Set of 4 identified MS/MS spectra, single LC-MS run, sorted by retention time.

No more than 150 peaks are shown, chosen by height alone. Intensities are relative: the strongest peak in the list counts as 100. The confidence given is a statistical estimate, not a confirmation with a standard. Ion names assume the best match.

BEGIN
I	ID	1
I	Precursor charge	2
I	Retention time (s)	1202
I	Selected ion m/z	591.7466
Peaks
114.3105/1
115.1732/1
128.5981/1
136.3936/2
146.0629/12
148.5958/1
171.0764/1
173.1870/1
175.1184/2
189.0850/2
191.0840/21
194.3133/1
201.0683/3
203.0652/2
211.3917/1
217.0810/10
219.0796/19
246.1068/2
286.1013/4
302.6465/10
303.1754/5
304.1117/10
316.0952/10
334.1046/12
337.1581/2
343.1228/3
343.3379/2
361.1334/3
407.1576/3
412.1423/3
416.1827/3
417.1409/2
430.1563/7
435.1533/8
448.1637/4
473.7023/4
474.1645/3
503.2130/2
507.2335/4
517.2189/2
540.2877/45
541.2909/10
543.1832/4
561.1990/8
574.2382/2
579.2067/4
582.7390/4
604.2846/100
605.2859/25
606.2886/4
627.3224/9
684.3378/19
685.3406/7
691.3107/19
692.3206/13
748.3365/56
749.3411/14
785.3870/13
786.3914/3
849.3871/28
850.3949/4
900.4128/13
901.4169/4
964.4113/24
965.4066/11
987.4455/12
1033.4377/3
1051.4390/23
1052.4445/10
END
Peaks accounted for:
175.12,y1+ +R
303.18,y2+ +Q
507.23,y4+ +GM[Oxidation]
604.28,y5+ +P
302.65,y5++
691.31,y6+ +S
748.34,y7+ +G
849.39,y8+ +T
964.41,y9+ +D
1051.44,y10+ +S
219.08,b2+ +MS
334.10,b3+ +D
435.15,b4+ +T
579.21,b6+ +GS
540.29,y5-CH4SO+
627.32,y6-CH4SO+
337.16,y6-H2O++
684.34,y7-CH4SO+
785.39,y8-CH4SO+
900.41,y9-CH4SO+
473.70,y9-H2O++
987.45,y10-CH4SO+
1033.44,y10-H2O+
517.22,y10-H2O++
201.07,b2-H2O+
316.10,b3-H2O+
417.14,b4-H2O+
474.16,b5-H2O+
561.20,b6-H2O+
191.08,a2+
407.16,a4+
582.74,precursor-H2O++
189.09,internal DT-CO
203.07,internal SD
217.08,internal DT
246.11,internal TGS
286.10,internal SDT-H2O
304.11,internal SDT
361.13,internal SDTG
541.29,y5-CH4SO+ 13C
605.29,y5+ 13C
606.29,y5+ 13C2
685.34,y7-CH4SO+ 13C
692.32,y6+ 13C
749.34,y7+ 13C
786.39,y8-CH4SO+ 13C
850.39,y8+ 13C
901.42,y9-CH4SO+ 13C
965.41,y9+ 13C
1052.44,y10+ 13C
Sequences that fit:
  MSDTGSPGM[Oxidation]QR (prob. 0.99)
Residues whose order the peaks leave open: G8-M9

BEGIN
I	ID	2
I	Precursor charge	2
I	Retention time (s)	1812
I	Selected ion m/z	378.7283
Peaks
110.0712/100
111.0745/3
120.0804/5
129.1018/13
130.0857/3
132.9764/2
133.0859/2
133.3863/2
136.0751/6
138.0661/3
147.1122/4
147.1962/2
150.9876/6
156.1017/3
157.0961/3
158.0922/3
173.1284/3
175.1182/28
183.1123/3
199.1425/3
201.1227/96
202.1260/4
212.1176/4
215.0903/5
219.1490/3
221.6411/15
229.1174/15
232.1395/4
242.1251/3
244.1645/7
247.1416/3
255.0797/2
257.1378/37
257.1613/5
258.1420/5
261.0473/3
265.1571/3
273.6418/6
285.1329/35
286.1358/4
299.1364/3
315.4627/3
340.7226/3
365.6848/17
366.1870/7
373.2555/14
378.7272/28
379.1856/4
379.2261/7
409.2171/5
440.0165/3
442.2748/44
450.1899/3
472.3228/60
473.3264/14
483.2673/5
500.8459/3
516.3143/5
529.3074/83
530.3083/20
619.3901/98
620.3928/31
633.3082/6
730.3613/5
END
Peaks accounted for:
175.12,y1+ +R
373.26,y3+ +VV
472.32,y4+ +V
619.39,y5+ +F
285.13,b2+ +HF
483.27,b4+ +VV
158.09,y1-NH3+
257.16,y2-NH3+
257.14,a2+
378.73,precursor++
199.14,internal VV
219.15,internal FV-CO
247.14,internal FV
110.07,immonium H
120.08,immonium F
111.07,immonium H 13C
258.14,a2+ 13C
286.14,b2+ 13C
379.23,precursor++ 13C
473.33,y4+ 13C
620.39,y5+ 13C
Sequences that fit:
  HFVVVR (prob. 0.98)
Residues whose order the peaks leave open: none

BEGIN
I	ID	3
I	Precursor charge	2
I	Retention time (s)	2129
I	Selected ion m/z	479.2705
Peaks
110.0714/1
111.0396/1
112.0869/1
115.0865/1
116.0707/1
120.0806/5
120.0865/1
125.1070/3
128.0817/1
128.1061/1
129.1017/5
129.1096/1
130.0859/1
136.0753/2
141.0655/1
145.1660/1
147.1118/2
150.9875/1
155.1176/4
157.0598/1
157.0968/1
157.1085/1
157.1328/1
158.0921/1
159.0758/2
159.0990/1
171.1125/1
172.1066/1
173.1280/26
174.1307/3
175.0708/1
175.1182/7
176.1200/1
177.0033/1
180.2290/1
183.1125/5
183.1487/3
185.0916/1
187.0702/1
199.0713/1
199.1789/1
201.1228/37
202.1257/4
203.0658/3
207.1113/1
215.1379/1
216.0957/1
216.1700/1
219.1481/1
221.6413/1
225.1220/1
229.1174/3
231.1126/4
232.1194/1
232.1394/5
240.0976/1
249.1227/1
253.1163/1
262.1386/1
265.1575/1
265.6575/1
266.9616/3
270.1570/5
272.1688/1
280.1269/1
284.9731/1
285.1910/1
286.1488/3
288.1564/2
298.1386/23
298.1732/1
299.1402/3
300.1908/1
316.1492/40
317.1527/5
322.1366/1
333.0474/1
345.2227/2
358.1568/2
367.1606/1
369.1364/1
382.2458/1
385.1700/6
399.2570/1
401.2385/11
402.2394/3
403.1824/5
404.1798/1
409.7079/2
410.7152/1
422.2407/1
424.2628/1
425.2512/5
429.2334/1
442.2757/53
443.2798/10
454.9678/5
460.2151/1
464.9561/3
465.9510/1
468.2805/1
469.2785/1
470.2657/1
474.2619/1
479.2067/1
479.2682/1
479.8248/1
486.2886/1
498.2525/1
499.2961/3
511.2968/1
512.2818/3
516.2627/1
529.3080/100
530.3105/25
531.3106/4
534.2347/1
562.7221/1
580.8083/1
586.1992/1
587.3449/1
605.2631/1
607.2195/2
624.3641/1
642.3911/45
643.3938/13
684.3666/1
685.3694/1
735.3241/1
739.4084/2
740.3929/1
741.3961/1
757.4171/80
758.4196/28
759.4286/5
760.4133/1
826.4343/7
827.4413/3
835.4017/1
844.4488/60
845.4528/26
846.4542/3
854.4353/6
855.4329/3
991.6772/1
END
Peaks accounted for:
175.12,y1+ +R
232.14,y2+ +G
345.22,y3+ +I
442.28,y4+ +P
221.64,y4++
529.31,y5+ +S
265.16,y5++
642.39,y6+ +I
757.42,y7+ +D
844.45,y8+ +S
201.12,b2+ +LS
316.15,b3+ +D
429.23,b4+ +I
516.26,b5+ +S
157.11,y1-H2O+
158.09,y1-NH3+
424.26,y4-H2O+
425.25,y4-NH3+
511.30,y5-H2O+
512.28,y5-NH3+
739.41,y7-H2O+
740.39,y7-NH3+
826.43,y8-H2O+
183.11,b2-H2O+
298.14,b3-H2O+
498.25,b5-H2O+
173.13,a2+
288.16,a3+
401.24,a4+
470.27,precursor-H2O++
479.27,precursor++
157.10,internal SP-CO
171.11,internal IG
175.07,internal SD-CO
185.09,internal SP
203.07,internal SD
229.12,internal DI
298.17,internal ISP
403.18,internal SDIS
112.09,immonium R-NH3
174.13,a2+ 13C
176.12,y1+ 13C
202.13,b2+ 13C
265.66,y5++ 13C
299.14,b3-H2O+ 13C
317.15,b3+ 13C
402.24,a4+ 13C
443.28,y4+ 13C
530.31,y5+ 13C
531.31,y5+ 13C2
643.39,y6+ 13C
741.40,y7-NH3+ 13C
758.42,y7+ 13C
759.43,y7+ 13C2
827.44,y8-H2O+ 13C
845.45,y8+ 13C
846.45,y8+ 13C2
Sequences that fit:
  LSDISPIGR (prob. 0.99)
Residues whose order the peaks leave open: none

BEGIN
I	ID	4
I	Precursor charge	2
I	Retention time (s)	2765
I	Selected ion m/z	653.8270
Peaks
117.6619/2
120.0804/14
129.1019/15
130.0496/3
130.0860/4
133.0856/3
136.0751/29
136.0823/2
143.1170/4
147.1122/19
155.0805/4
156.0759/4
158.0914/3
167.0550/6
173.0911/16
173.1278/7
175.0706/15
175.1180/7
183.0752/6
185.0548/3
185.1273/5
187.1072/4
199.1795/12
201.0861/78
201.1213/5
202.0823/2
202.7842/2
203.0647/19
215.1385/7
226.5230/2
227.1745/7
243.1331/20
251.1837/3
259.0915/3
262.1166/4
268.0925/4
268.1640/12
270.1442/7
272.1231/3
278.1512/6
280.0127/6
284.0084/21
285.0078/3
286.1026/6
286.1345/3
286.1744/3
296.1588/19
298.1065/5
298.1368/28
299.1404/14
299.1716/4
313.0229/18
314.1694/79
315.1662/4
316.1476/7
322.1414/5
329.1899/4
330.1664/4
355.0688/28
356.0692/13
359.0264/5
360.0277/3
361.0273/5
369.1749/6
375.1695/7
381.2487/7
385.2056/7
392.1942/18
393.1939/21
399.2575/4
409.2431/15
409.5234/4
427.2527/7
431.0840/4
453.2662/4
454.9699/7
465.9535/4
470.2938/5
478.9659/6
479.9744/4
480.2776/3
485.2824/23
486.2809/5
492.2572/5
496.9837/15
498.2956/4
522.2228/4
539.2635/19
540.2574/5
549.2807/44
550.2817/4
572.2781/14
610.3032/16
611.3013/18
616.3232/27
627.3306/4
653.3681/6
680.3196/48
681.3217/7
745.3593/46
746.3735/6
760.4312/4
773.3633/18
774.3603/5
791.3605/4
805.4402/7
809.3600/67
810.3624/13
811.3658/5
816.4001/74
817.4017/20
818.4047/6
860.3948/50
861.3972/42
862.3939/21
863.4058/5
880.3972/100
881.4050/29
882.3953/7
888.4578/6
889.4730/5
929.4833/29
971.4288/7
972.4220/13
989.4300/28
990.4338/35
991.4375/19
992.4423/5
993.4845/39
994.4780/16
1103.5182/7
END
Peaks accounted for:
175.12,y1+ +R
393.19,y3+ +AM[Oxidation]
492.26,y4+ +V
549.28,y5+ +G
680.32,y6+ +M
809.36,y7+ +E
880.40,y8+ +A
993.48,y9+ +L
201.09,b2+ +EA
314.17,b3+ +L
427.25,b4+ +L
627.33,b6+ +AE
158.09,y1-NH3+
329.19,y3-CH4SO+
485.28,y5-CH4SO+
616.32,y6-CH4SO+
745.36,y7-CH4SO+
816.40,y8-CH4SO+
929.48,y9-CH4SO+
183.08,b2-H2O+
296.16,b3-H2O+
409.24,b4-H2O+
480.28,b5-H2O+
173.09,a2+
286.17,a3+
399.26,a4+
375.17,internal GVAM[Oxidation]
486.28,y5-CH4SO+ 13C
550.28,y5+ 13C
681.32,y6+ 13C
810.36,y7+ 13C
811.37,y7+ 13C2
817.40,y8-CH4SO+ 13C
818.40,y8-CH4SO+ 13C2
881.41,y8+ 13C
Sequences that fit:
  EALLAEMGVAM[Oxidation]R (prob. 0.99)
Residues whose order the peaks leave open: E1-A2, A10-M11

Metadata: The sample under study is from Homo sapiens. The digesting enzyme was trypsin. Peptides were fragmented with HCD.